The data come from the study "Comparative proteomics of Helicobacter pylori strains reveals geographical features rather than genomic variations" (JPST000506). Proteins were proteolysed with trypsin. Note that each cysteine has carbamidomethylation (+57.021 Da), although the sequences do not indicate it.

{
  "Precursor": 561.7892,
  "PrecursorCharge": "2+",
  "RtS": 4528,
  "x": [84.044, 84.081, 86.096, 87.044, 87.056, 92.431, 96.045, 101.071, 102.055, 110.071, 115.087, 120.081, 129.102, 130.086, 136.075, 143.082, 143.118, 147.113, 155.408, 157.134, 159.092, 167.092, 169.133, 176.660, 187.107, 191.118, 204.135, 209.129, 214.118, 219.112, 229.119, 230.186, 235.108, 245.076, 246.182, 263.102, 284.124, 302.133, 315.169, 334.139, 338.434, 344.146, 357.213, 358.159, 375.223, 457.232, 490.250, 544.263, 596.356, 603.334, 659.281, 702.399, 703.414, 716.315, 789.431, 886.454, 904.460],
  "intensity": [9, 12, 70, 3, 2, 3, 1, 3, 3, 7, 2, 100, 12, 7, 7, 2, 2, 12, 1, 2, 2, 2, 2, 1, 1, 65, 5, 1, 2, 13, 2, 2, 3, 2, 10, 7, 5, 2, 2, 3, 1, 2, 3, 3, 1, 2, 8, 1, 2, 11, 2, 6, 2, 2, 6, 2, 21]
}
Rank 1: AFDSVLDEVK - 99%
PTMs: none; Chemical formula: C50H79N11O18; Error: +3.0 ppm; Bonds covered: 8 of 9; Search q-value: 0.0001; Residues whose order the peaks leave open: A1-F2
Fragment matches: imm. E-18 = 84.04, imm. K-17 = 84.08, imm. L/I = 86.10, imm. E = 102.06, imm. F = 120.08, y1-18 = 129.10, y1-17 = 130.09, y1 = 147.11, internal SV = 187.11, a2 = 191.12, b2 = 219.11, internal LD = 229.12, internal FD-28 = 235.11, internal DE = 245.08, y2 = 246.18, internal FD = 263.10, internal DSV-18 = 284.12, internal DSV = 302.13, b3 = 334.14, internal DEV = 344.15, y3-18 = 357.21, internal LDE = 358.16, y3 = 375.22, internal VLDE = 457.23, y4 = 490.25, y5 = 603.33, y6 = 702.40, y7 = 789.43, y8-18 = 886.45, y8 = 904.46